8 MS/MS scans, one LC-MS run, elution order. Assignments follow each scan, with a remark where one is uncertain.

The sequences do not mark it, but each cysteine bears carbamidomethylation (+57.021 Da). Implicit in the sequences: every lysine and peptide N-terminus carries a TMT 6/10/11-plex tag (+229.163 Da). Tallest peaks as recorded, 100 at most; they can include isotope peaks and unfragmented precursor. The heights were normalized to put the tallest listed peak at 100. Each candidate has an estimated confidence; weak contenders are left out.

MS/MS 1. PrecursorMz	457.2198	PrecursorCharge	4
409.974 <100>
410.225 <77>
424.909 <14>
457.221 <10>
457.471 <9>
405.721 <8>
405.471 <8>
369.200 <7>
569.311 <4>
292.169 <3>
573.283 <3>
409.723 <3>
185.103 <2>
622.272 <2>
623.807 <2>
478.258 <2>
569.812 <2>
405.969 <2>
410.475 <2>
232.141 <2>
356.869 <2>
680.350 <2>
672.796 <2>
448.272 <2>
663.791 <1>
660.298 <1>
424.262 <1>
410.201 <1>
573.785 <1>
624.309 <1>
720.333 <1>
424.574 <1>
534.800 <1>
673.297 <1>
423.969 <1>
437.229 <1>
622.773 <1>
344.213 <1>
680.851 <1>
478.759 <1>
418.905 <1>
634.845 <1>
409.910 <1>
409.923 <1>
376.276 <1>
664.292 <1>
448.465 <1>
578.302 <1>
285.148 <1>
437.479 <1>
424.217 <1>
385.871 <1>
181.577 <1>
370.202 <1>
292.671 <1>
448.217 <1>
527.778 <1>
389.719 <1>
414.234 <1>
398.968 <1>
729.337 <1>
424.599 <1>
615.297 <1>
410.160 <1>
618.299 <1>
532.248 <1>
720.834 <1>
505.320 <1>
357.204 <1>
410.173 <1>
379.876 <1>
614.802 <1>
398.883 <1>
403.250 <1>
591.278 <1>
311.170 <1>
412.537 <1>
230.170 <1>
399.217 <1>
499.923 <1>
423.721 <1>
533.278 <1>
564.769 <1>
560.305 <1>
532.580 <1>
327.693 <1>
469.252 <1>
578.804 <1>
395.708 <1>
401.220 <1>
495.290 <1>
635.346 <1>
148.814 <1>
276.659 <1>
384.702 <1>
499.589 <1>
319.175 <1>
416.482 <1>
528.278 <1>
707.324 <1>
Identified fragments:
  232.141 y2
  369.200 y3
  185.103 y3^2
  292.169 y5^2
  478.258 y8^2
  319.175 y8^3
  534.800 y9^2
  356.869 y9^3
  618.299 y10^2
  412.537 y10^3
  344.213 b1
  591.278 b3
  622.272 b8^2
  672.796 b9^2
  729.337 b10^2
  532.248 b11^3
  680.350 y6-H2O
  469.252 y8-H2O^2
  569.311 y10-H3PO4^2
  660.298 b4-H3PO4
  573.283 b8-H3PO4^2
  623.807 b9-H3PO4^2
  663.791 b9-H2O^2
  720.333 b10-H2O^2
  403.250 a2
  457.221 precursor^4
  230.170 cleaved tag
  292.671 y5^2 iso1
  357.204 y9^3 iso1
  370.202 y3 iso1
  457.471 precursor^4 iso1
  478.759 y8^2 iso1
  532.580 b11^3 iso1
  569.812 y10-H3PO4^2 iso1
  573.785 b8-H3PO4^2 iso1
  622.773 b8^2 iso1
  624.309 b9-H3PO4^2 iso1
  664.292 b9-H2O^2 iso1
  673.297 b9^2 iso1
  720.834 b10-H2O^2 iso1
Top candidate: NSCS[+79.9663]LTRDTIHGR, 75%; NS[+79.9663]CSLTRDTIHGR, 15%
The fragments leave the site open.
Organism: Plasmodium falciparum

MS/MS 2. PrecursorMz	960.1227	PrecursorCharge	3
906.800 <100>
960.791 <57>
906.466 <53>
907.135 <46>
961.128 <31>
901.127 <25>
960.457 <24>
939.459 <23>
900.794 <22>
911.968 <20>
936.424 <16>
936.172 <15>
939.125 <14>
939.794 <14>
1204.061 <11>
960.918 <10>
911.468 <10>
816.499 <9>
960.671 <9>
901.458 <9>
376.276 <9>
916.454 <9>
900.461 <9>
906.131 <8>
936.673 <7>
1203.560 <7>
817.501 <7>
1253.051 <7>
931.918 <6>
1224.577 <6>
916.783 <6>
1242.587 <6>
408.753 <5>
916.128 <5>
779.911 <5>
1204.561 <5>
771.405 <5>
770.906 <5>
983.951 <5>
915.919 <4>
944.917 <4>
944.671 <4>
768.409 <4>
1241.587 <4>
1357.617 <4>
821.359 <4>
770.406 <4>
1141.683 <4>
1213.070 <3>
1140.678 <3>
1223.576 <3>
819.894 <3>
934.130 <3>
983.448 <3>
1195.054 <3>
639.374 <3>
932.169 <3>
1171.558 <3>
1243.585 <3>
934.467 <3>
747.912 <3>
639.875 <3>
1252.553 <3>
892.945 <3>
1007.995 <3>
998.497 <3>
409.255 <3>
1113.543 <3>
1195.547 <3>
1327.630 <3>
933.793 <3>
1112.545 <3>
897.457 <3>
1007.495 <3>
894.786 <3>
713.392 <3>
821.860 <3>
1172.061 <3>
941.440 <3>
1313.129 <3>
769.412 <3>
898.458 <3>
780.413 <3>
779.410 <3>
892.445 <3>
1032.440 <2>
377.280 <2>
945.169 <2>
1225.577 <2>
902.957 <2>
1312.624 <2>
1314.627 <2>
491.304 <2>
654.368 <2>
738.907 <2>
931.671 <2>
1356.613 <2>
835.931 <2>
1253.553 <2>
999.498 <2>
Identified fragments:
  376.276 y1
  491.304 y2
  654.368 y3
  768.409 y4
  897.457 y5
  998.497 y6
  1112.545 y7
  1241.587 y8
  1356.613 y9
  816.499 b3
  408.753 b3^2
  1223.576 y8-H2O
  1140.678 b7-H3PO4
  639.374 b8-H3PO4^2
  770.406 b10-H3PO4^2
  377.280 y1 iso1
  409.255 b3^2 iso1
  639.875 b8-H3PO4^2 iso1
  769.412 y4 iso1
  770.906 b10-H3PO4^2 iso1
  771.405 b10-H3PO4^2 iso2
  817.501 b3 iso1
  898.458 y5 iso1
  999.498 y6 iso1
  1113.543 y7 iso1
  1141.683 b7-H3PO4 iso1
  1242.587 y8 iso1
  1243.585 y8 iso2
Top candidate: KNDVGS[+79.9663]VHM[+15.9949]DENTENYDK, 99%
Modified residues: phosphorylation on S6 and oxidation on M9; Molecular formula: C109[13C]12H192N28[15N]3O45PS; Calculated monoisotopic mass: 2877.3461 Da; Matched intensity: 13%; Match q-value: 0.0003; Organism: Plasmodium falciparum

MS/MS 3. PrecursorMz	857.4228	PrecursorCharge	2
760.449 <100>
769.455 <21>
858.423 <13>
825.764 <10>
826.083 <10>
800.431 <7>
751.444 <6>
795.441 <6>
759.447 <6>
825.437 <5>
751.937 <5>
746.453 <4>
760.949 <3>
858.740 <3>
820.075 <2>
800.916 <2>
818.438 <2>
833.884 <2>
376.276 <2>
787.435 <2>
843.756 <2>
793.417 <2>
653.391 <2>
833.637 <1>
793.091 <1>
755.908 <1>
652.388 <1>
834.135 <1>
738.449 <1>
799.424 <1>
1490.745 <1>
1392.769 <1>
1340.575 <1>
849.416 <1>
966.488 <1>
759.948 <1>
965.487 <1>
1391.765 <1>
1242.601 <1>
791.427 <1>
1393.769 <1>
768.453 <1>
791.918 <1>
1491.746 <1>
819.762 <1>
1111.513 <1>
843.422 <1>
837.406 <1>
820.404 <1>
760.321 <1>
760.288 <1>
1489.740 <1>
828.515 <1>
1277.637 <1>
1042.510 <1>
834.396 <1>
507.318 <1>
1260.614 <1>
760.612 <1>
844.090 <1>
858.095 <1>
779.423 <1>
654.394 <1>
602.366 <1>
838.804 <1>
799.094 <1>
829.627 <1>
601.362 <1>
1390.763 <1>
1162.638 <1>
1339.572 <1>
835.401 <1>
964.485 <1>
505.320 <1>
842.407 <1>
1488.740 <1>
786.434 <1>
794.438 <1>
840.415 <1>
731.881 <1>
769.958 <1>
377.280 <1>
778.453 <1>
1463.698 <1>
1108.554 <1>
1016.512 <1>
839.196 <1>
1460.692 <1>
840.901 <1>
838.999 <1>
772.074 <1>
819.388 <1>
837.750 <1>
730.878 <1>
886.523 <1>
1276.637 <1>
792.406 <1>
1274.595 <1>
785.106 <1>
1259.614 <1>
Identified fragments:
  376.276 y1
  505.320 y2
  652.388 y3
  601.362 b3
  964.485 b6-H3PO4
  377.280 y1 iso1
Top candidate: NTRS[+79.9663]LT[+79.9663]FEK, 40%; NT[+79.9663]RS[+79.9663]LTFEK, 35%; NT[+79.9663]RSLT[+79.9663]FEK, 15%
The fragments leave the site open.
Organism: Plasmodium falciparum

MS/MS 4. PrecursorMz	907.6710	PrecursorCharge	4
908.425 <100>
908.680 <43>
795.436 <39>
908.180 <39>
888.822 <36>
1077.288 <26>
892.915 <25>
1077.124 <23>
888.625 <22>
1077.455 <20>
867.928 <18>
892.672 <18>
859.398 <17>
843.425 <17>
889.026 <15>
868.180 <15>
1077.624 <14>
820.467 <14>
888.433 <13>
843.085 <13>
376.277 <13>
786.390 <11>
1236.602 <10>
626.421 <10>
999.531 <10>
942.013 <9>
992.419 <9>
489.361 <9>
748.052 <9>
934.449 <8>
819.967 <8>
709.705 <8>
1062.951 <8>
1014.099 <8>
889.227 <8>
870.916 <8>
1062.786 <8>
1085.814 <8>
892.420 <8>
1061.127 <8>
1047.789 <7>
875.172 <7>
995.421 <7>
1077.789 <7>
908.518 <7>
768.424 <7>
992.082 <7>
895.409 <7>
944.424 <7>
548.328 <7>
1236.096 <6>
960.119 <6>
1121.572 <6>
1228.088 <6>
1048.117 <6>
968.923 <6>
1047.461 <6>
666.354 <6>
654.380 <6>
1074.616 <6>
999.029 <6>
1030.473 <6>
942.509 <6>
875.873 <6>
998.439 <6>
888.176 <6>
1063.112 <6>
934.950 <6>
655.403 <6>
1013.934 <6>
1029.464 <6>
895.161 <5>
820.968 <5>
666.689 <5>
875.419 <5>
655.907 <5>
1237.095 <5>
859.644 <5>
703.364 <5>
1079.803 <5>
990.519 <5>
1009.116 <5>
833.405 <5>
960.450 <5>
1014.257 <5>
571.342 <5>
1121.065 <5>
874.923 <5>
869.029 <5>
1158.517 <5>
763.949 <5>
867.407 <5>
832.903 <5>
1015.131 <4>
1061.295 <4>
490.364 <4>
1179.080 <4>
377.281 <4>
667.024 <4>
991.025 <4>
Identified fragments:
  376.277 y1
  489.361 y2
  626.421 y3
  819.967 y12^2
  571.342 b3
  1029.464 b6
  1158.517 b7
  654.380 b4-H3PO4
  768.424 b5-H3PO4
  377.281 y1 iso1
  490.364 y2 iso1
  820.467 y12^2 iso1
  820.968 y12^2 iso2
  1030.473 b6 iso1
Top candidate: LNNT[+79.9663]NYEDDDENNENSEGIRNLEHIK, 70%; LNNTNY[+79.9663]EDDDENNENSEGIRNLEHIK, 20%
The fragments leave the site open.
Organism: Plasmodium falciparum

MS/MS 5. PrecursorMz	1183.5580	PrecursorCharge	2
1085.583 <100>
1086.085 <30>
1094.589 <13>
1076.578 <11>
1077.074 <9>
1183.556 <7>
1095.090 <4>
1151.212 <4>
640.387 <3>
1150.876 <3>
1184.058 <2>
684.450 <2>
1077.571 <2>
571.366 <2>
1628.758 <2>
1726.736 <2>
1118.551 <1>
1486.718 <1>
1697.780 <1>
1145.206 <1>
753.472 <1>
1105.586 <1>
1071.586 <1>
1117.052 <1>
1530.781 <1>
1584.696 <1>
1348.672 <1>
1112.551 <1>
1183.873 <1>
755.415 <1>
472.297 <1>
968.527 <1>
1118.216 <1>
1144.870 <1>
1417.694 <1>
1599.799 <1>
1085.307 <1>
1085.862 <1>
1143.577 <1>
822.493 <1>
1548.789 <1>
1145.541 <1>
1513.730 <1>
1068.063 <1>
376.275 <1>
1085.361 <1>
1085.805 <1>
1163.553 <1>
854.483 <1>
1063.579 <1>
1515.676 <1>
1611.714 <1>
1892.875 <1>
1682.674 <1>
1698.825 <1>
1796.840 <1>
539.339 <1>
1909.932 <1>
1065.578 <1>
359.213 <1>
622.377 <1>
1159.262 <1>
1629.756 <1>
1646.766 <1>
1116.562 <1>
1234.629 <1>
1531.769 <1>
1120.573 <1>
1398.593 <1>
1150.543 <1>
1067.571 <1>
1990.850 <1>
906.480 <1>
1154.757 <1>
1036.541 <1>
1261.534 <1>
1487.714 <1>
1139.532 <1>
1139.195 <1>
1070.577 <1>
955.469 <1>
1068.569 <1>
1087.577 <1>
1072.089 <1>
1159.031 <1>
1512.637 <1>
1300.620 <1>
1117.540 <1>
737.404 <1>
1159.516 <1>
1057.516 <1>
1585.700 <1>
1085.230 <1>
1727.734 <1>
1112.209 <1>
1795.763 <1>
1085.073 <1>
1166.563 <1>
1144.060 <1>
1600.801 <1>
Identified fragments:
  376.275 y1
  539.339 y2
  640.387 y3
  755.415 y4
  854.483 y5
  968.527 y6
  1105.586 y7
  1234.629 y8
  1348.672 y9
  1515.676 y10
  1682.674 y11
  1795.763 y12
  359.213 b1
  472.297 b2
  571.366 b3
  684.450 b4
  1261.534 b8
  1398.593 b9
  1512.637 b10
  1611.714 b11
  1726.736 b12
  1990.850 b14
  622.377 y3-H2O
  737.404 y4-H2O
  1087.577 y7-H2O
  1417.694 y10-H3PO4
  1584.696 y11-H3PO4
  1697.780 y12-H3PO4
  1796.840 y13-H3PO4
  1909.932 y14-H3PO4
  955.469 y14-H3PO4^2
  753.472 b5-H3PO4
  1163.553 b8-H3PO4
  1300.620 b9-H3PO4
  1513.730 b11-H3PO4
  1628.758 b12-H3PO4
  1892.875 b14-H3PO4
  1183.556 precursor^2
  1184.058 precursor^2 iso1
  1585.700 y11-H3PO4 iso1
  1629.756 b12-H3PO4 iso1
  1727.734 b12 iso1
Top candidate: ELVIS[+79.9663]S[+79.9663]NEHNVDTYK, 90%
Modified residues: phosphorylation on S5 and phosphorylation on S6; Molecular formula: C91[13C]8H160N22[15N]2O38P2; Calculated monoisotopic mass: 2365.1010 Da; Matched intensity: 17%; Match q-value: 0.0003; Organism: Plasmodium falciparum

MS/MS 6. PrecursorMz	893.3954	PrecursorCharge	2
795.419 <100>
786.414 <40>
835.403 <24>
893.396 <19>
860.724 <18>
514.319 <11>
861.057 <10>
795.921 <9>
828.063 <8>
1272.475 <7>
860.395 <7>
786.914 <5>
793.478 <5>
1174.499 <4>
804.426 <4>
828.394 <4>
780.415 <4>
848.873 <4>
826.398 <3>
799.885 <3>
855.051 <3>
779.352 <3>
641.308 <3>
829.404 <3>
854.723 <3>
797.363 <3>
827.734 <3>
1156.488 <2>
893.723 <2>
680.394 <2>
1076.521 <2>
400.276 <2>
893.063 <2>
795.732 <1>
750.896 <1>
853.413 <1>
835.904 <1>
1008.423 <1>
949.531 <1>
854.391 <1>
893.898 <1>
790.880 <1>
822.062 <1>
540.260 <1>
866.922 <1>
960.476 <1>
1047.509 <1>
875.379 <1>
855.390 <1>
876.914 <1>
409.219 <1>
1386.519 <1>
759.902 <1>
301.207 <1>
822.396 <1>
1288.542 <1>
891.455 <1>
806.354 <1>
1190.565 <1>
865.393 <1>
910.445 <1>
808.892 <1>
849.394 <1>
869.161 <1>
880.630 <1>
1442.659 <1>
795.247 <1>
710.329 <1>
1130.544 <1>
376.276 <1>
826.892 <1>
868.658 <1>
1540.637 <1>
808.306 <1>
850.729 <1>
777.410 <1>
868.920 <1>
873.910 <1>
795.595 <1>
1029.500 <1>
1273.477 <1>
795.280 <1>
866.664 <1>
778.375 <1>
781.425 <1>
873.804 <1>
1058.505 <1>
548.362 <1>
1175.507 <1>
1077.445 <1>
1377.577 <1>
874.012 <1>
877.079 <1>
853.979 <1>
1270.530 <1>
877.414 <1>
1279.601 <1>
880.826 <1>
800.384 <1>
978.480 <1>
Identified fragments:
  409.219 y3
  540.260 y4
  641.308 y5
  808.306 y6
  1008.423 y8
  1272.475 y10
  1386.519 y11
  301.207 b1
  400.276 b2
  514.319 b3
  778.375 b5
  891.455 b6
  978.480 b7
  1377.577 b10
  1540.637 b11
  848.873 b12^2
  710.329 y6-H3PO4
  797.363 y7-H3PO4
  910.445 y8-H3PO4
  1077.445 y9-H3PO4
  1174.499 y10-H3PO4
  1288.542 y11-H3PO4
  680.394 b5-H3PO4
  793.478 b6-H3PO4
  960.476 b7-H2O
  1047.509 b8-H3PO4
  1279.601 b10-H3PO4
  1442.659 b11-H3PO4
  799.885 b12-H3PO4^2
  893.396 precursor^2
  800.384 b12-H3PO4^2 iso1
  893.898 precursor^2 iso1
  1175.507 y10-H3PO4 iso1
  1273.477 y10 iso1
Top candidate: AVNPS[+79.9663]ISS[+79.9663]TMYRA, 55%; AVNPS[+79.9663]IS[+79.9663]STMYRA, 40%
The fragments leave the site open.
Organism: Plasmodium falciparum

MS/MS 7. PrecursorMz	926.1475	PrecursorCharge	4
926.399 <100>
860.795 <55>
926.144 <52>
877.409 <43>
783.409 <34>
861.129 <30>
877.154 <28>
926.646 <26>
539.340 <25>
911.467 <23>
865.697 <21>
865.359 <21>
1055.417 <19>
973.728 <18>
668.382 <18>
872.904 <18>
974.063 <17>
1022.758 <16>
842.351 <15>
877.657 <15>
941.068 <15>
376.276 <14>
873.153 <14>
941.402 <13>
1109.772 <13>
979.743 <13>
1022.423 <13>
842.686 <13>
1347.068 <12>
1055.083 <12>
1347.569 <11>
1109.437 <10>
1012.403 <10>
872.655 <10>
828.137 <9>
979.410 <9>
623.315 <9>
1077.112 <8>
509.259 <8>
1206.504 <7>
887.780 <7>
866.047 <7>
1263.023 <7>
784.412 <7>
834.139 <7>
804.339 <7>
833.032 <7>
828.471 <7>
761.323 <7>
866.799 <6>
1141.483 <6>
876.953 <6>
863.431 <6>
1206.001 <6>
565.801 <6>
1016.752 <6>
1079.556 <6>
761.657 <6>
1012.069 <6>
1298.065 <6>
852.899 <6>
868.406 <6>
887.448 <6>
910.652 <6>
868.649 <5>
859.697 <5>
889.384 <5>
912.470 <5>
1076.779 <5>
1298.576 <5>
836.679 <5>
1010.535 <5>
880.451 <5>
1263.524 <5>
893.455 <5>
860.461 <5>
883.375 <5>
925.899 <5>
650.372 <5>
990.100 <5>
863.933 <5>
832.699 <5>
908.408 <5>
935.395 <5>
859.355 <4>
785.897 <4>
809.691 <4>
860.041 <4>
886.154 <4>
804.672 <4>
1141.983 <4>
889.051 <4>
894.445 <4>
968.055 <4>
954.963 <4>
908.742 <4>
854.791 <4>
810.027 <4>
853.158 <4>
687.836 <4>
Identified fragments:
  376.276 y1
  539.340 y2
  668.382 y3
  783.409 y4
  911.467 y5
  1010.535 y6
  880.451 b5
  509.259 b6^2
  565.801 b7^2
  623.315 b8^2
  687.836 b9^2
  863.431 b12^2
  1141.483 b16^2
  761.323 b16^3
  1206.001 b17^2
  804.339 b17^3
  1263.023 b18^2
  842.351 b18^3
  973.728 b21^3
  1012.069 b22^3
  1055.083 b23^3
  1109.437 b24^3
  650.372 y3-H2O
  893.455 y5-H2O
  894.445 y5-NH3
  1079.556 y7-H3PO4
  785.897 b11-H2O^2
  954.963 b14-H3PO4^2
  1347.068 b20-H3PO4^2
  926.144 precursor^4
  761.657 b16^3 iso1
  784.412 y4 iso1
  804.672 b17^3 iso1
  842.686 b18^3 iso1
  863.933 b12^2 iso1
  912.470 y5 iso1
  926.399 precursor^4 iso1
  926.646 precursor^4 iso2
  974.063 b21^3 iso1
  1012.403 b22^3 iso1
  1055.417 b23^3 iso1
  1109.772 b24^3 iso1
  1141.983 b16^2 iso1
  1206.504 b17^2 iso1
  1263.524 b18^2 iso1
  1347.569 b20-H3PO4^2 iso1
Top candidate: FNFNQHIDETIHNS[+79.9663]CDENS[+79.9663]VQDEYK, 90%; FNFNQHIDET[+79.9663]IHNSCDENS[+79.9663]VQDEYK, 10%
The fragments leave the site open.
Modified residues: phosphorylation on S14 and phosphorylation on S19; Molecular formula: C146[13C]8H229N39[15N]2O59P2S; Calculated monoisotopic mass: 3700.5584 Da; Matched intensity: 53%; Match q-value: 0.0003; Organism: Plasmodium falciparum

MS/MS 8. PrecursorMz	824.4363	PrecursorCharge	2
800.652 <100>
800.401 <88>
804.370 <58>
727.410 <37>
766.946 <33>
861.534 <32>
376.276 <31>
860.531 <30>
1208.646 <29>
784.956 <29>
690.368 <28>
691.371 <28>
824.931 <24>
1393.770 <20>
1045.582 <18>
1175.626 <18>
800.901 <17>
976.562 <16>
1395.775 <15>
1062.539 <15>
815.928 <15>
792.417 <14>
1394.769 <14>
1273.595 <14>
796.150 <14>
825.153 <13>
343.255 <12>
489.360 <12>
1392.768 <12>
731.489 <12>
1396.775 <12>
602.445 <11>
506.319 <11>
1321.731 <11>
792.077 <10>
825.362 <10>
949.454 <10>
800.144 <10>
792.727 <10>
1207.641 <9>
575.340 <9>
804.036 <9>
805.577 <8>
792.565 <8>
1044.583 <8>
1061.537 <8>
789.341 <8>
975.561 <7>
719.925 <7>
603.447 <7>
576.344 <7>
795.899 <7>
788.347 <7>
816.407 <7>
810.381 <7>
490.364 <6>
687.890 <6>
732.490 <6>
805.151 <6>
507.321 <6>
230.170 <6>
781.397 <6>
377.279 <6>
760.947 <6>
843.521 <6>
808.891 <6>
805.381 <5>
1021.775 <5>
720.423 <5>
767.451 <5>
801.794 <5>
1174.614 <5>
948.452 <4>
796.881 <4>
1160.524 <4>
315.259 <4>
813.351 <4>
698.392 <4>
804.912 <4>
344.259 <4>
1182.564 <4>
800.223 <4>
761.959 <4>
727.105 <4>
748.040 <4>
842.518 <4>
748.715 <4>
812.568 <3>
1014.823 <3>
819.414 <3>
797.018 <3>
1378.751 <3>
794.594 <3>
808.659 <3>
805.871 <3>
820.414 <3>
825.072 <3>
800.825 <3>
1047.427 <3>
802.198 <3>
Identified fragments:
  376.276 y1
  489.360 y2
  602.445 y3
  731.489 y4
  860.531 y5
  975.561 y6
  343.255 b1
  506.319 b2
  788.347 b4
  842.518 y5-H2O
  1044.583 y7-H3PO4
  1207.641 y8-H3PO4
  575.340 b3-H3PO4
  690.368 b4-H3PO4
  819.414 b5-H3PO4
  948.452 b6-H3PO4
  1061.537 b7-H3PO4
  1174.614 b8-H3PO4
  315.259 a1
  815.928 precursor-NH3^2
  230.170 cleaved tag
  344.259 b1 iso1
  377.279 y1 iso1
  490.364 y2 iso1
  507.321 b2 iso1
  576.344 b3-H3PO4 iso1
  603.447 y3 iso1
  732.490 y4 iso1
  820.414 b5-H3PO4 iso1
  861.534 y5 iso1
Top candidate: LYS[+79.9663]DEEIIK, 99%
Modified residues: phosphorylation on S3; Molecular formula: C66[13C]8H121N12[15N]2O25P; Calculated monoisotopic mass: 1646.8574 Da; Matched intensity: 26%; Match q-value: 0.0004; Organism: Plasmodium falciparum

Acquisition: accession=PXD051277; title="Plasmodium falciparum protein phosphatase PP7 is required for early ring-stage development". Species of origin: Plasmodium falciparum 3D7. Conditions of this sample: strain: 3D7 DiCre PP7-HA:loxP; material: schizonts (saponin-lysed parasite pellet); medium: RPMI 1640 with Albumax II in human erythrocytes; extract: SMOAC phosphopeptide enrichment, basic reversed-phase fractionation; tmt channels: vehicle (DMSO) vs rapamycin-induced PP7 disruption, 5 each; fraction: fraction 4. Protease for the digest: trypsin. How were the spectra acquired? On Orbitrap Eclipse, using CID.